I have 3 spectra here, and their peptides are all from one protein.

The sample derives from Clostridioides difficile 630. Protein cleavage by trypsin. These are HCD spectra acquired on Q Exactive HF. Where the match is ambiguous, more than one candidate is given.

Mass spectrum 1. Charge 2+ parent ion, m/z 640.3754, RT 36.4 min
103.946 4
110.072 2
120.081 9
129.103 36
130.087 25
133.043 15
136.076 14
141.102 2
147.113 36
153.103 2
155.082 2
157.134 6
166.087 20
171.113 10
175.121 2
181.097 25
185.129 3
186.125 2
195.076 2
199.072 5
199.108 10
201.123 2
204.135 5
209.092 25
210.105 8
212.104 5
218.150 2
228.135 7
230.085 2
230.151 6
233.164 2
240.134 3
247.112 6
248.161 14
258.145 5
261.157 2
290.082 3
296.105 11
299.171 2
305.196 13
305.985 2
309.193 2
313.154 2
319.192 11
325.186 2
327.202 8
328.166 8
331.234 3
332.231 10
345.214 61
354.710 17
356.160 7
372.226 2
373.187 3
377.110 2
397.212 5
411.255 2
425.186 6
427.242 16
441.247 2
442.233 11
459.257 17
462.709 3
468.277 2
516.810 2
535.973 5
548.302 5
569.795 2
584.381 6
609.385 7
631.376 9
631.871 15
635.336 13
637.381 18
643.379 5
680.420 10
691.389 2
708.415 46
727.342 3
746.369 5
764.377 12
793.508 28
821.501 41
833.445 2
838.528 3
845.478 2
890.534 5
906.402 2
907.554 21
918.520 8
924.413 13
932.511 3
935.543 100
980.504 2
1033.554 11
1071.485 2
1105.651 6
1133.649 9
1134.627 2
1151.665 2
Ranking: {"RVGNPIAINPTK": "high"}
Fragment ions:
129.103	y1-H2O
130.087	y1-NH3
147.113	y1
157.134	internal IA-CO
171.113	internal PT-CO
181.097	internal PT-H2O
185.129	internal IA
199.108	internal PT
212.104	internal NP
228.135	internal IN
230.151	y2-H2O
248.161	y2
299.171	internal AIN
313.154	internal NPT
319.192	b6++
325.186	internal NPI
327.202	y3-H2O
345.214	y3
354.710	b7++
411.255	b8++
427.242	b4
441.247	y4-H2O
442.233	y4-NH3
459.257	y4
468.277	b9++
609.385	a6
631.376	precursor-H2O++
631.871	precursor-NH3++
637.381	b6
643.379	y6
680.420	a7
691.389	b7-NH3
708.415	b7
793.508	a8
821.501	b8
907.554	a9
918.520	b9-NH3
935.543	b9
1105.651	a11
1133.649	b11

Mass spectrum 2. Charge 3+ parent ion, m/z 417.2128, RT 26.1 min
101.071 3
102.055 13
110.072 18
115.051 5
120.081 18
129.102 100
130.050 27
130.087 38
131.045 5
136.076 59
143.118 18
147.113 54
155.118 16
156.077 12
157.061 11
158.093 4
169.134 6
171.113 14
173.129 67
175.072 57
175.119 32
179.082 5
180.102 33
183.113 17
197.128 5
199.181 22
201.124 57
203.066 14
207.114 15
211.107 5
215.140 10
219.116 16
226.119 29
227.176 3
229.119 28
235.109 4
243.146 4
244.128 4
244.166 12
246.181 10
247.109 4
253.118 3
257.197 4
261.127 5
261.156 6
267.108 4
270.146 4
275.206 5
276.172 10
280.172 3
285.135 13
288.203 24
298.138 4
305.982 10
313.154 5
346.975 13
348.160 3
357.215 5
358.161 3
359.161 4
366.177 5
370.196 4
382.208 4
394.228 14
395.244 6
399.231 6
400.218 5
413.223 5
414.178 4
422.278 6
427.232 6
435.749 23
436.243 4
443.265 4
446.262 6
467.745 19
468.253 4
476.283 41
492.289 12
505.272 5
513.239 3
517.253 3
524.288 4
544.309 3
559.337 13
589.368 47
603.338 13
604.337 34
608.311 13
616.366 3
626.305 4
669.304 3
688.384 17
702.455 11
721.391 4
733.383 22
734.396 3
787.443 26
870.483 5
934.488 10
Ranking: {"DSLM(ox)VEHFKK": "high"}
Fragment ions:
102.055	imm(E)
110.072	imm(H)
120.081	imm(F)
129.102	y1-H2O
130.087	y1-NH3
147.113	y1
175.072	a2
203.066	b2
257.197	y2-H2O
275.206	y2
280.172	y4++
298.138	b3-H2O
348.160	internal SLM(ox)
366.177	internal VEH
394.228	y6++
414.178	internal EHF
422.278	y3
435.749	y7-CH4SO++
467.745	y7++
492.289	y8-CH4SO++
524.288	y8++
559.337	y4
688.384	y5
787.443	y6
870.483	y7-CH4SO
934.488	y7

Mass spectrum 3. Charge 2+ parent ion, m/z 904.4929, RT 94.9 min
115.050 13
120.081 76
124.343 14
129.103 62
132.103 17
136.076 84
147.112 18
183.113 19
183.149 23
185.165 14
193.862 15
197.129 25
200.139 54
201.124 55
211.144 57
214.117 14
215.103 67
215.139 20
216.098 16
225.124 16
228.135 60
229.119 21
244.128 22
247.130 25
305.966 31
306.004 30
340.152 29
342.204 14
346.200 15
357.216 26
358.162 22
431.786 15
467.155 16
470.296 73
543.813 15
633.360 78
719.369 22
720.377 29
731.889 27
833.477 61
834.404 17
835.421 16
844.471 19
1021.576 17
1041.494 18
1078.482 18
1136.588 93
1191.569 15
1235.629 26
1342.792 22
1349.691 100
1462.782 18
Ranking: {"KDIIYSLSTDVNIVDI": "fairly high"}
Fragment ions:
132.103	y1
136.076	imm(Y)
183.113	internal SL-H2O
200.139	internal NI-CO
201.124	internal SL
214.117	internal VN
215.103	internal DV
228.135	internal NI
229.119	y2-H2O
244.128	b2
247.130	y2
342.204	internal DII
346.200	y3
357.216	b3
470.296	b4
633.360	b5
731.889	b13++
833.477	b7
1021.576	b9
1136.588	b10
1235.629	b11
1349.691	b12
1462.782	b13

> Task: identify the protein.
phosphoserine phosphatase (CD630_03090, Q18D48).

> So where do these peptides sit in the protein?
DSLMVEHFKK (17-26), RVGNPIAINPTK (193-204), KDIIYSLSTDVNIVDI (227-242).

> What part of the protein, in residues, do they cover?
38 of 242 residues covered (16%).